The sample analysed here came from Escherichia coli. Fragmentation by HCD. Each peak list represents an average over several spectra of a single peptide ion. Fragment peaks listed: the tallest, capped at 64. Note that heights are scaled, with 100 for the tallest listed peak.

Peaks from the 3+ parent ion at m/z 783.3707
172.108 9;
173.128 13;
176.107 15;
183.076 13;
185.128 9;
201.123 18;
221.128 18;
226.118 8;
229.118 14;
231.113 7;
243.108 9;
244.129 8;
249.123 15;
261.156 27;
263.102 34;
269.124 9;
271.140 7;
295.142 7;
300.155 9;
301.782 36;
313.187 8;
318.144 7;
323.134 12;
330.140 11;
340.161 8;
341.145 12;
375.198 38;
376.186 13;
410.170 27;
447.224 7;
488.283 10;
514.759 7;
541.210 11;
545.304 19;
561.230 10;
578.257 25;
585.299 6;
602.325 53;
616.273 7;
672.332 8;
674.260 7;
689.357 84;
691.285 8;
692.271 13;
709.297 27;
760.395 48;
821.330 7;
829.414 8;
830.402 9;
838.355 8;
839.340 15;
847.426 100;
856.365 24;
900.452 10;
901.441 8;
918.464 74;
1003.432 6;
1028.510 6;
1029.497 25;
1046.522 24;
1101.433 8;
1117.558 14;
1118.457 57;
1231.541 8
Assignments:
mz,ion
261.156,y2 +NK
375.198,y3 +N
488.283,y4 +L
545.304,y5 +G
602.325,y6 +G
689.357,y7 +S
760.395,y8 +A
847.426,y9 +S
918.464,y10 +A
1046.522,y11 +Q
1117.558,y12 +A
249.123,b2 +FT
578.257,b5 +SNQ
709.297,b6 +M
856.365,b7 +F
1003.432,b8 +F
1118.457,b9 +D
1231.541,b10 +L
244.129,y2-17
585.299,y6-17
672.332,y7-17
829.414,y9-18
830.402,y9-17
900.452,y10-18
901.441,y10-17
1028.510,y11-18
1029.497,y11-17
514.759,y11-18^2
231.113,b2-18
318.144,b3-18
561.230,b5-17
691.285,b6-18
692.271,b6-17
838.355,b7-18
839.340,b7-17
1101.433,b9-17
221.128,a2
185.128,internal-LA
201.123,internal-DL-28
229.118,internal-DL
243.108,internal-NQ
263.102,internal-FD
271.140,internal-AQA
295.142,internal-FF
300.155,internal-DLA
313.187,internal-LAQ
330.140,internal-SNQ
376.186,internal-FDL
410.170,internal-FFD
447.224,internal-FDLA
541.210,internal-MFFD
Peptide matches:
1. FTSNQMFFDLAQASASGGLNNK, 0.99
Theoretical neutral mass: 2347.0903 Da
Matched intensity: 87%